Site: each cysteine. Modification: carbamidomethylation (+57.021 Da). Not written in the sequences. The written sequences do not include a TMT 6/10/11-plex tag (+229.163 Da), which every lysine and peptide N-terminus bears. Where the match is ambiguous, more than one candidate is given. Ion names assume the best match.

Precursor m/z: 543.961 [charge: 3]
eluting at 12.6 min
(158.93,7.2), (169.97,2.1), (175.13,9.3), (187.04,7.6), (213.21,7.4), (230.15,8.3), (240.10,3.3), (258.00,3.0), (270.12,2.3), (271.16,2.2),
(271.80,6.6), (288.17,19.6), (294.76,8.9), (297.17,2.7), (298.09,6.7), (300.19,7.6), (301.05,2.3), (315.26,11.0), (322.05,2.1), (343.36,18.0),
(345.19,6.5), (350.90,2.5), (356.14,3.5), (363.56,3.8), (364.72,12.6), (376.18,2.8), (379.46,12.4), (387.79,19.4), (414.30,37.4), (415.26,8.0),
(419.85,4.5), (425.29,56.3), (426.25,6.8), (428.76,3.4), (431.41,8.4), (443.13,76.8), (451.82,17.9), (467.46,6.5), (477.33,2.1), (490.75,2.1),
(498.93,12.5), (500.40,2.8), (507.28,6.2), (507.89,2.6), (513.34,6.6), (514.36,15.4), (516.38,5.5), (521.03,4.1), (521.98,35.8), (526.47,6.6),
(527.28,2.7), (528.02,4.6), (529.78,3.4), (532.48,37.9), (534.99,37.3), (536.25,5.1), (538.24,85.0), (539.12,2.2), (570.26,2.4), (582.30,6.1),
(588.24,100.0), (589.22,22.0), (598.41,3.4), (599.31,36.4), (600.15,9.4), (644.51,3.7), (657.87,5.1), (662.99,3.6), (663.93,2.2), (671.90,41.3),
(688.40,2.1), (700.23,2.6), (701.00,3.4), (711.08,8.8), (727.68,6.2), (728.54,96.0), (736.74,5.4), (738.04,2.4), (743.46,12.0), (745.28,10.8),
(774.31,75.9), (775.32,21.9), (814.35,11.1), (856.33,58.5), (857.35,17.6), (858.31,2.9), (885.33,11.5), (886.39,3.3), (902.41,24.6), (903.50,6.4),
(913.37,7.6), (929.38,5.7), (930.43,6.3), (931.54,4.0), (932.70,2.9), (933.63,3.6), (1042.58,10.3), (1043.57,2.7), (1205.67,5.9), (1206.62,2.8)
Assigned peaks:
175.13: y1 +R
288.17: y2 +L
425.29: y3 +H
588.24: y4 +Y
294.76: y4++
774.31: y5 +W
387.79: y5++
902.41: y6 +Q
451.82: y6++
516.38: y7++ +E
644.51: y10++ +AQG
343.36: b1 +I
414.30: b2 +A
599.31: b4 +QG
364.72: b5++ +E
856.33: b6 +Q
1042.58: b7 +W
521.98: b7++
1205.67: b8 +Y
671.90: b9++ +H
728.54: b10++ +L
885.33: y6-NH3
582.30: b4-NH3
315.26: a1
514.36: a3
538.24: p-H2O+++
158.93: imm. W
415.26: b2 isotope
426.25: y3 isotope
589.22: y4 isotope
600.15: b4 isotope
775.32: y5 isotope
857.35: b6 isotope
886.39: y6-NH3 isotope
903.50: y6 isotope
1043.57: b7 isotope
1206.62: b8 isotope
Assignment: IAQGEQWYHLR
Match confidence: confident, 99%
Close rivals: nothing close
Chemical formula: C72[13C]4H113N20[15N]O19 | Calculated monoisotopic mass: 1628.8626 Da | Matched intensity: 67% | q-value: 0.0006 | Observed mass: 1628.861 Da | Termini: one end was not made by the enzyme | Order taken from the database: Q3-G4

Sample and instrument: Species of origin: Mus musculus. Conditions of this sample: material: liver; strain: Collaborative Cross inbred strains (mixed); mixed: 10 Collaborative Cross mice of both sexes plus pooled reference channel. Peptides were generated by digestion with trypsin. Instrument: Orbitrap Fusion Lumos; fragmentation: CID. Fragment masses are of low resolution, good to about 0.5 m/z.